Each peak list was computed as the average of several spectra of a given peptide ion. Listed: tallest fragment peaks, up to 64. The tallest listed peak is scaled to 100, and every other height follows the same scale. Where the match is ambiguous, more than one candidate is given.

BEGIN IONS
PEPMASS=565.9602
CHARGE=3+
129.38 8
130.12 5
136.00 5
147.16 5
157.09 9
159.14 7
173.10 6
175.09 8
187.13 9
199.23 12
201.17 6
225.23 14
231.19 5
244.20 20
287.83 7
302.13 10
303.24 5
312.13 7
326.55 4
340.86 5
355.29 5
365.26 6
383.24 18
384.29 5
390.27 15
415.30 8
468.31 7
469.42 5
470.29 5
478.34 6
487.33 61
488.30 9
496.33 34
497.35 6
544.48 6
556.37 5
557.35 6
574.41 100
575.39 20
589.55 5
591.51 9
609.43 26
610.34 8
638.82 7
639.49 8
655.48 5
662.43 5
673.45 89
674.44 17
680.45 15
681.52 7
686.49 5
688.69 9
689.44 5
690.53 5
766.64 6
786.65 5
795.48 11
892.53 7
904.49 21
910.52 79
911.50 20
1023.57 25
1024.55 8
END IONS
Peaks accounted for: 175.09 is y1, 225.23 is b2, 244.20 is y5++, 287.83 is y6++, 312.13 is b3, 340.86 is b7++, 355.29 is a4, 365.26 is b4-H2O, 383.24 is b4, 384.29 is b4 13C, 390.27 is y4, 468.31 is a5, 478.34 is b5-H2O, 487.33 is y5, 488.30 is y5 13C, 496.33 is b5, 497.35 is b5 13C, 544.48 is y11++, 556.37 is y6-H2O, 557.35 is y6-NH3, 574.41 is y6, 575.39 is y6 13C, 609.43 is b6, 610.34 is b6 13C, 655.48 is y7-H2O, 662.43 is b7-H2O, 673.45 is y7, 674.44 is y7 13C, 680.45 is b7, 681.52 is b7 13C, 688.69 is b14-H2O++, 786.65 is y8, 795.48 is b8, 892.53 is b9-H2O, 910.52 is b9, 911.50 is b9 13C, 1023.57 is b10, 1024.55 is b10 13C
Putative peptide: SHSAILADDIVSPSAGR
Confidence: confident, 99%
Share of listed intensity explained: 79% | Bonds covered: 13 of 16

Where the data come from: Sample: Zea mays. Peptide fragmentation: HCD. Low-resolution MS/MS; allow 0.5 m/z on fragment masses.